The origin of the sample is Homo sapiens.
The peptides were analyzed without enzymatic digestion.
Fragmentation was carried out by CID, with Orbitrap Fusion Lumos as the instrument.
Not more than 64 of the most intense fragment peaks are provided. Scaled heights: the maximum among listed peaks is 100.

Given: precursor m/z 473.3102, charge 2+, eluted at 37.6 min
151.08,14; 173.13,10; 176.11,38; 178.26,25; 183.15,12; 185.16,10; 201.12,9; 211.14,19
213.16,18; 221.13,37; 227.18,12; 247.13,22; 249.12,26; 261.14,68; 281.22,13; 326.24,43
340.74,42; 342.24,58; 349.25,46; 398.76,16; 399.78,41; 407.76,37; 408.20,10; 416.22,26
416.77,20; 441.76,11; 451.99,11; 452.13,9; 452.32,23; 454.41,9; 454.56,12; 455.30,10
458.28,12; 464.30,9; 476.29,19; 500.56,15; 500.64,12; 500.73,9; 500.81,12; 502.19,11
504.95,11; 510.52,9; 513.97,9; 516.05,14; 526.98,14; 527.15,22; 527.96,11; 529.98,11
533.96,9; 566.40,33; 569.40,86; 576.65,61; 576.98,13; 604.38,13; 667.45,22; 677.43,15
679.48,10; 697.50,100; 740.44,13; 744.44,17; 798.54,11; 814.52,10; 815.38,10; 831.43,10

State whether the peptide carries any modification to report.
No, nothing to report.

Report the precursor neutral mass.
In daltons, 944.606, from (m/z − 1.00728) × 2.

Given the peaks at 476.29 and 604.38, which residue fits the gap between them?
The spacing comes out at 128.09. That corresponds to lysine (K), residue mass 128.09.

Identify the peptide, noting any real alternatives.
FTKVKPLL
Estimated probability: 99%

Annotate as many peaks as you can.
183.15 (internal-PL-CO) | 211.14 (internal-PL) | 221.13 (a2+) | 227.18 (y2-H2O+) | 249.12 (b2+) | 340.74 (y6-NH3++) | 342.24 (y3+) | 349.25 (y6++) | 398.76 (b7-H2O++) | 399.78 (y7++) | 407.76 (b7++) | 452.32 (y4-H2O+) | 458.28 (b4-H2O+) | 464.30 (parent-H2O++) | 476.29 (b4+) | 569.40 (y5+) | 604.38 (b5+) | 697.50 (y6+) | 798.54 (y7+) | 814.52 (b7+)

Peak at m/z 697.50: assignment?
At m/z 697.50: y6+, corresponding to the last 6 residues (KVKPLL), charge 1+.

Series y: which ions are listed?
y3, y5, y6 and y7.

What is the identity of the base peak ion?
The peak at m/z 697.50 comes from y6+, that is, the last 6 residues (KVKPLL), charge 1+.

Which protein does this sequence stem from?
Myosin-10 (MYH10, P35580), residues 838 to 845 (other genes whose proteins hold it: 3).